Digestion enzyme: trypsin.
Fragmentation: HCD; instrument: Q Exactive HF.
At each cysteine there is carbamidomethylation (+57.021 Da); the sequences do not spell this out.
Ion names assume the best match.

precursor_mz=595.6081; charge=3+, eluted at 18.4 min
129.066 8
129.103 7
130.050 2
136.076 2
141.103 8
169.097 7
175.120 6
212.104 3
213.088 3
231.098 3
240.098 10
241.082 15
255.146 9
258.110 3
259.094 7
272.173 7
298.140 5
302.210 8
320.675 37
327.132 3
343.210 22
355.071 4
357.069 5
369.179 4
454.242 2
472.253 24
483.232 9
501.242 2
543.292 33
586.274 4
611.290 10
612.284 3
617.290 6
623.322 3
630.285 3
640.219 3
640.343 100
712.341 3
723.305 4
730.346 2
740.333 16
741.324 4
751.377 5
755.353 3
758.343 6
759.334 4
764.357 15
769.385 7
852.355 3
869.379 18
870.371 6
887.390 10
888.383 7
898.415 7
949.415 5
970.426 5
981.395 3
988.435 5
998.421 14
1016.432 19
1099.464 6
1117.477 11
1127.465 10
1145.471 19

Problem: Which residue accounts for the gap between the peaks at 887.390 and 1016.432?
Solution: The distance between the peaks is 129.042, which fits the residue mass of glutamate (E), 129.043.

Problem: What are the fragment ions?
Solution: y1 +R = 175.120, y2 +P = 272.173, y3 +A = 343.210, y4 +E = 472.253, y5 +A = 543.292, y6 +P = 640.343, y6++ = 320.675, y7 +E = 769.385, y13++ = 764.357, b2 +EQ = 258.110, b4 +SR = 501.242, b6 +QE = 758.343, b7 +E = 887.390, b8 +E = 1016.432, b9 +E = 1145.471, y2-NH3 = 255.146, y4-H2O = 454.242, y6-NH3 = 623.322, y7-H2O = 751.377, y13-H2O++ = 755.353, b2-H2O = 240.098, b2-NH3 = 241.082, b3-H2O = 327.132, b4-H2O = 483.232, b5-H2O = 611.290, b5-NH3 = 612.284, b6-H2O = 740.333, b6-NH3 = 741.324, b7-H2O = 869.379, b7-NH3 = 870.371, b8-H2O = 998.421, b9-H2O = 1127.465, a6 = 730.346, a8 = 988.435, a9 = 1117.477, int. PA-CO = 141.103, int. PA = 169.097, int. EE-CO = 231.098, int. EE = 259.094, int. EPA = 298.140, int. PAEA = 369.179

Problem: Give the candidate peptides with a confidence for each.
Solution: EQSRQEEEEPAEAPR
Confidence: 99%

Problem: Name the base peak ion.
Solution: The identity of the m/z 640.343 peak is y6: the last 6 residues (PAEAPR), charge 1+.

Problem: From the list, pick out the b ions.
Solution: b2, b4, b6, b7, b8 and b9.

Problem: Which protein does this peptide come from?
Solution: Chromogranin-A (CHGA, A0A8M1GP02, Ursus maritimus), residues 146 to 160.